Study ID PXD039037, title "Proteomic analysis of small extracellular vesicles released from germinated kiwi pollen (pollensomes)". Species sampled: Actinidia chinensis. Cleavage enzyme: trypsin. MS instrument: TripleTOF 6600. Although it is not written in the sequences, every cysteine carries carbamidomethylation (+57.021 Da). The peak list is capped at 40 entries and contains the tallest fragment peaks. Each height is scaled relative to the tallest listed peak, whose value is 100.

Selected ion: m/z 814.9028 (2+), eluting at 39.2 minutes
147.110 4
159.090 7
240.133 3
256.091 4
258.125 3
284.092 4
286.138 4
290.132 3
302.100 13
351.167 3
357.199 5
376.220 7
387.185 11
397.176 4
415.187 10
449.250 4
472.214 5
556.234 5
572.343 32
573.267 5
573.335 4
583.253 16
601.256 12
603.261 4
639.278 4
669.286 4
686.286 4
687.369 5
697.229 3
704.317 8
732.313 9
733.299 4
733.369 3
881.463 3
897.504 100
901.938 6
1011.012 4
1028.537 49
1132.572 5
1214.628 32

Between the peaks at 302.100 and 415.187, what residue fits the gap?
Difference 113.087, in line with leucine or isoleucine (L/I) (residue mass 113.084).

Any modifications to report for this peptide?
No modification to report.

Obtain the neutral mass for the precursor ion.
Using (m/z − 1.00728) × 2, the mass is 1627.791 Da.

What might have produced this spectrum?
1) EDGLWMPLDPVTQK	99%

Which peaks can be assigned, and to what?
* 147.11 = y1
* 159.09 = immonium W
* 284.09 = b3-H2O
* 286.14 = internal-DGL
* 302.10 = b3
* 376.22 = y3
* 387.19 = a4
* 397.18 = b4-H2O
* 415.19 = b4
* 449.25 = y8++
* 572.34 = y5
* 573.27 = a5
* 583.25 = b5-H2O
* 601.26 = b5
* 687.37 = y6
* 732.31 = b6
* 897.50 = y8
* 1028.54 = y9
* 1214.63 = y10

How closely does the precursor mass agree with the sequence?
The theoretical value, m/z 814.9031, yields a relative error of -0.3 ppm.